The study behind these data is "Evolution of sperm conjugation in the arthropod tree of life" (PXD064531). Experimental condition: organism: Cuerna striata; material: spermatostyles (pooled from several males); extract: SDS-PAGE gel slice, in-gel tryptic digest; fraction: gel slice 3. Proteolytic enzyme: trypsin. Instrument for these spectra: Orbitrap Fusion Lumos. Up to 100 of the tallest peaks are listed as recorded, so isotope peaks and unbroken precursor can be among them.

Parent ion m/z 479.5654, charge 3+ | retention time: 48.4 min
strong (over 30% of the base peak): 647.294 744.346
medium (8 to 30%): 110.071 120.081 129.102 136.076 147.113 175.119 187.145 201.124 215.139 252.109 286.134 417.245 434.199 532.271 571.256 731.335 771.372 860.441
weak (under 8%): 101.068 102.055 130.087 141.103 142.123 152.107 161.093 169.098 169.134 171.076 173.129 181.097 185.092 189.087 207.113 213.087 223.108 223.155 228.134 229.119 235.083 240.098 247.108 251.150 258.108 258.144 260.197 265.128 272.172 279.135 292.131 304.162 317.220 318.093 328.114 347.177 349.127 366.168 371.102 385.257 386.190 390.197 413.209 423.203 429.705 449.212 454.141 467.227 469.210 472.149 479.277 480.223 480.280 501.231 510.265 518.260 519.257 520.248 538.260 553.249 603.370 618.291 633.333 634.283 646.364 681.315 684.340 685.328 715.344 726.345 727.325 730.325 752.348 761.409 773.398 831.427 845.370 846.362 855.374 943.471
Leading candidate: HIDTAFAYQNEK [0.99]
Modifications: none | Molecular formula: C64H93N17O21 | Monoisotopic mass: 1435.6732 Da | Precursor error: +0.8 ppm | Intensity explained: 21% | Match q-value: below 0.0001 | Neutral mass: 1435.674 Da | Residues the ladder does not order: H1-I2, D3-T4, N10-E11
Assigned peaks:
102.055 → imm(E)
110.071 → imm(H)
120.081 → imm(F)
129.102 → y1-H2O
130.087 → y1-NH3
136.076 → imm(Y)
147.113 → y1
223.155 → a2
251.150 → b2
258.144 → y2-H2O
390.197 → y3
449.212 → b4-H2O
467.227 → b4
501.231 → y4-NH3
510.265 → a5
518.260 → y4
520.248 → b5-H2O
538.260 → b5
681.315 → y5
685.328 → b6
752.348 → y6
Probably mixed in: LTPDDIER, 2+, precursor 479.75. Ions: y1 175.119, b2 215.139, y2 304.162, y3 417.245, y4 532.271, y5 647.294, y6 744.346